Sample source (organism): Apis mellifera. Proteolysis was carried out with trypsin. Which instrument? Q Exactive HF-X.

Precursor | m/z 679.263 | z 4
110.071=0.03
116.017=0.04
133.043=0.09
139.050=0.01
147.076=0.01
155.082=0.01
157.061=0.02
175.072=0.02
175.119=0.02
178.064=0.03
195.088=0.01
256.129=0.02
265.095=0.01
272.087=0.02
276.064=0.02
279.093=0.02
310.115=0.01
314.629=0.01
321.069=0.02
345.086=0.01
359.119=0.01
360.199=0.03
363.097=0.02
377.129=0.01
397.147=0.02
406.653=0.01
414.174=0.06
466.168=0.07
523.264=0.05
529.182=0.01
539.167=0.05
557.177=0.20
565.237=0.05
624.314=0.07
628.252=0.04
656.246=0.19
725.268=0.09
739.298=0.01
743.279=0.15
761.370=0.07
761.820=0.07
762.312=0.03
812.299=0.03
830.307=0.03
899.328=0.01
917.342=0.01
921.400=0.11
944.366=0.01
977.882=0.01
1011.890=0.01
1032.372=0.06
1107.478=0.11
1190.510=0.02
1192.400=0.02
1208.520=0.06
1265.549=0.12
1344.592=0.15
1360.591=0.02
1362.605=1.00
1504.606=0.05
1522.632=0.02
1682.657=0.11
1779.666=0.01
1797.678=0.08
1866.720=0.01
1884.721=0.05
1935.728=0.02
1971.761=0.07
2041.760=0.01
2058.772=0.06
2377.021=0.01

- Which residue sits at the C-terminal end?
  The residue is arginine (R).

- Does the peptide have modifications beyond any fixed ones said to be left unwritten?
  Yes, namely carbamidomethylation on C5, carbamidomethylation on C11, carbamidomethylation on C12 and carbamidomethylation on C17.

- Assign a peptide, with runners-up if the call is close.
  HGDSC(cam)VSSSDC(cam)C(cam)PGTWC(cam)HTYANR
ID confidence: firm

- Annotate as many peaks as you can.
  - 110.071: imm. H
- 133.043: imm. C(cam)
- 147.076: int(SS-CO)
- 155.082: int(PG)
- 157.061: int(SS-H2O)
- 175.072: int(SS)
- 175.119: y1
- 195.088: b2
- 256.129: int(PGT)
- 276.064: int(DC(cam))
- 279.093: b5 2+
- 310.115: b3
- 321.069: int(C(cam)C(cam))
- 345.086: int(DSC(cam)-H2O)
- 360.199: y3
- 363.097: int(DSC(cam))
- 377.129: int(SSSD)
- 397.147: b4
- 406.653: b8-H2O 2+
- 523.264: y4
- 529.182: a5
- 539.167: b5-H2O
- 557.177: b5
- 624.314: y5
- 628.252: a6
- 656.246: b6
- 725.268: b7-H2O
- 739.298: int(PGTWC(cam)H)
- 743.279: b7
- 761.370: y6
- 761.820: y12 2+
- 812.299: b8-H2O
- 830.307: b8
- 899.328: b9-H2O
- 917.342: b9
- 921.400: y7
- 1032.372: b10
- 1107.478: y8
- 1190.510: y9-H2O
- 1192.400: b11
- 1208.520: y9
- 1265.549: y10
- 1344.592: y11-H2O
- 1362.605: y11
- 1522.632: y12
- 1682.657: y13
- 1779.666: y14-H2O
- 1797.678: y14
- 1866.720: y15-H2O
- 1884.721: y15
- 1971.761: y16
- 2041.760: y17-NH3
- 2058.772: y17

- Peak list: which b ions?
  b2, b3, b4, b5, b6, b7, b8, b9, b10 and b11.

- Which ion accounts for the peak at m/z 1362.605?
  The annotation at m/z 1362.605 is y11, which stands for the last 11 residues (PGTWCHTYANR), charge 1+.